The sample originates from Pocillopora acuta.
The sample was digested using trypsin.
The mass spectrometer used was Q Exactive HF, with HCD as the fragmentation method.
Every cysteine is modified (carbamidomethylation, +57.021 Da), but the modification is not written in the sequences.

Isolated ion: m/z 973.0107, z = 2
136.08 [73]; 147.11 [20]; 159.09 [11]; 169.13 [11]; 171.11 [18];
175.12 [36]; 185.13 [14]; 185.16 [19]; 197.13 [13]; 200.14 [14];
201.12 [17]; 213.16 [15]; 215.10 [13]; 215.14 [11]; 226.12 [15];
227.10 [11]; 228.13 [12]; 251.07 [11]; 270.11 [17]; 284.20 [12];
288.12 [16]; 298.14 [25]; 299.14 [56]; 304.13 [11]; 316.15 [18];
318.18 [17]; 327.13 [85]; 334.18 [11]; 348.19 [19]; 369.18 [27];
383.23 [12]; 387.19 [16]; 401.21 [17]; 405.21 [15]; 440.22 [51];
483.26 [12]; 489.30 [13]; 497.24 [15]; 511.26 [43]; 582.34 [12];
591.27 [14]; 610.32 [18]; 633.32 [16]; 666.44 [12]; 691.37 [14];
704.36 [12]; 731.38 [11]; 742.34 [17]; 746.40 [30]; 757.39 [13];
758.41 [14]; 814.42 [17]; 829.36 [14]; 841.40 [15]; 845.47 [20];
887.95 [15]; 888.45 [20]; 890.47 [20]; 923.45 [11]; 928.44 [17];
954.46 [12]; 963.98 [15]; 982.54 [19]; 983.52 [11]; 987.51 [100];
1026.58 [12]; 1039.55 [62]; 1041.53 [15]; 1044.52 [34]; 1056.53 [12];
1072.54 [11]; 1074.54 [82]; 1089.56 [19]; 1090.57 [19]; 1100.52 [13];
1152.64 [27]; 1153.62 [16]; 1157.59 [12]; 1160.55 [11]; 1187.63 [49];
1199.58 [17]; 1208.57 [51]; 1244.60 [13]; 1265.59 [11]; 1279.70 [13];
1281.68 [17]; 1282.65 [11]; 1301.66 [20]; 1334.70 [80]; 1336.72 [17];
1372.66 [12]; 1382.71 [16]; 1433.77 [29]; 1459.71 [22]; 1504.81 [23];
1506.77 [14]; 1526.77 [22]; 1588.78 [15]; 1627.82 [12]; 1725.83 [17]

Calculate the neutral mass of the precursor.
It is 1944.007 Da, since (m/z − 1.00728) × 2 gives that value.

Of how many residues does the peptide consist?
19 residues long.

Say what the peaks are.
175.12 [y1 +R], 633.32 [y6], 746.40 [y7 +I], 845.47 [y8 +V], 982.54 [y9 +H], 1039.55 [y10 +G], 1152.64 [y11 +I], 1281.68 [y12 +E], 1382.71 [y13 +T], 1526.77 [y15 +GS], 1627.82 [y16 +T], 814.42 [y16^2], 887.95 [y17^2 +F], 923.45 [y18^2 +A], 171.11 [b2 +VA], 318.18 [b3 +F], 1100.52 [b11], 483.26 [y9-NH3^2], 888.45 [b9-H2O], 1072.54 [a11], 963.98 [precursor-H2O^2]

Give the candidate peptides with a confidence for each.
VAFTGSTEIGHVIMQAAGR [fairly confident]
Another precursor seems to contribute: YYIAVFLSPAQSDDKVK (2+, m/z 972.51): 147.11 [y1], 327.13 [b2], 440.22 [b3], 489.30 [y4], 511.26 [b4], 610.32 [b5], 757.39 [b6], 890.47 [y8], 987.51 [y9], 1074.54 [y10], 1187.63 [y11], 1334.70 [y12], 1433.77 [y13], 1504.81 [y14]